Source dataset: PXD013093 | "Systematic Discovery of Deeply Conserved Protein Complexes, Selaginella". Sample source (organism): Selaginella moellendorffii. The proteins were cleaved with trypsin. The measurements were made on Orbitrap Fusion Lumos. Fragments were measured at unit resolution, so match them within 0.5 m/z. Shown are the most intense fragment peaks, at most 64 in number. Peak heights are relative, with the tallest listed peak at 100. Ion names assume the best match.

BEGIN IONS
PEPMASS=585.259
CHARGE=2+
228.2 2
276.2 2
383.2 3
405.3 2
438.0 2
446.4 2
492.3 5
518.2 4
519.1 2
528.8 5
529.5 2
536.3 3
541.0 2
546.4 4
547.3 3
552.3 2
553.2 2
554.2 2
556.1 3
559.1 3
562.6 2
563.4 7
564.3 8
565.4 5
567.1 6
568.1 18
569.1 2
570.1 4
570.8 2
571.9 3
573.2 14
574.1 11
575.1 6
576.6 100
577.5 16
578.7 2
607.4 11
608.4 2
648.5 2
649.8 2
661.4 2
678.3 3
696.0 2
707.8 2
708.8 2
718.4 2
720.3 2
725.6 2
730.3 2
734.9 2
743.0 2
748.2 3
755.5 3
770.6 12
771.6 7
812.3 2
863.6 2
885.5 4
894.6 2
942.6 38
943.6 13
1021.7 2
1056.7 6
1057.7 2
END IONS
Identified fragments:
228.2  b2
383.2  b4-NH3
492.3  y4
546.4  b5-NH3
563.4  b5
576.6  p-H2O²⁺
607.4  y5
608.4  y5 13C
678.3  b6
770.6  y6
771.6  y6 13C
885.5  y7
894.6  b8
942.6  y8
943.6  y8 13C
1056.7  y9
1057.7  y9 13C
Proposed peptide: INGDYDSETR
How sure: 99%
Competing matches: none
Mods: none
Molecular formula: C47H72N14O21
Matched intensity: 56%
Bond coverage: 7 of 9
Precursor neutral mass: 1168.503 Da
Stretches of unproven order: S7-E8, T9-R10